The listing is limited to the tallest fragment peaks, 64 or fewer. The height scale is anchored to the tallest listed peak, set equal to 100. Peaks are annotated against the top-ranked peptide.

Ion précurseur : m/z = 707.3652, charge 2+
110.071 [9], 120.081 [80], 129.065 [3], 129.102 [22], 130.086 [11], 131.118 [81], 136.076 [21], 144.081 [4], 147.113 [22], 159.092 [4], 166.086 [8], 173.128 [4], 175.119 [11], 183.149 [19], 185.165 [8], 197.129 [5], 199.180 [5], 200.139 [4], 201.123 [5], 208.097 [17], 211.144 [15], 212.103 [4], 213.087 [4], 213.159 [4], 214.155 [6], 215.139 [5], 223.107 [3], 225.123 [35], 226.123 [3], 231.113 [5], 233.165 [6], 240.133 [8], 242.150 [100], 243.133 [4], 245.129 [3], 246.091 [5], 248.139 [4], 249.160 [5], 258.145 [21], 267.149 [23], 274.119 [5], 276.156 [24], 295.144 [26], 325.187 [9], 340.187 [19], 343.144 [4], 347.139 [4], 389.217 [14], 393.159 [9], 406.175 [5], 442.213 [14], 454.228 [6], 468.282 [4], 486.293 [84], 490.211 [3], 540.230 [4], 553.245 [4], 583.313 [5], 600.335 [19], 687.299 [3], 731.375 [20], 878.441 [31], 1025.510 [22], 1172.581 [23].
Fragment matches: y1 +K at 147.113; y2 +E at 276.156; y4 +PI at 486.293; y5 +N at 600.335; y6 +M at 731.375; y7 +F at 878.441; y9 +FF at 1172.581; b2 +LQ at 242.150; b3 +F at 389.217; y1-18 at 129.102; y1-17 at 130.086; y2-18 at 258.145; y4-18 at 468.282; y5-17 at 583.313; b2-17 at 225.123; a2 at 214.155; internal PI-28 at 183.149; internal PI at 211.144; internal NP at 212.103; internal IE-28 at 215.139; internal IE at 243.133; internal MN at 246.091; internal FF-28 at 267.149; internal FF at 295.144; internal NPI at 325.187; internal PIE at 340.187; internal MNP at 343.144; internal FMN at 393.159; internal FFF at 442.213; internal NPIE at 454.228; internal FMNP at 490.211; internal FFMN at 540.230; Imm-F at 120.081
Proposed peptide: LQFFFMNPIEK
Confidence: 99%
PTMs: none
Chemical formula: C69H100N14O16S
Theoretical neutral mass: 1412.7162 Da
Precursor error: -0.3 ppm
Backbone bonds with an ion: 8 of 10
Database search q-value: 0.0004
Order taken from the database: L1-Q2, P8-I9

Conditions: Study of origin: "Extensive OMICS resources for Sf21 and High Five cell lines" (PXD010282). Species listed for the study: Spodoptera frugiperda and Trichoplusia ni. Sample conditions: strain: Sf21; material: cells; extract: tryptic peptides, high pH reversed-phase prefractionated; method: MaxQuant Andromeda peak list, HCD FTMS. The proteins underwent trypsin digestion. Fragment m/z values are singly charged equivalents where a charge could be assigned, and as recorded otherwise.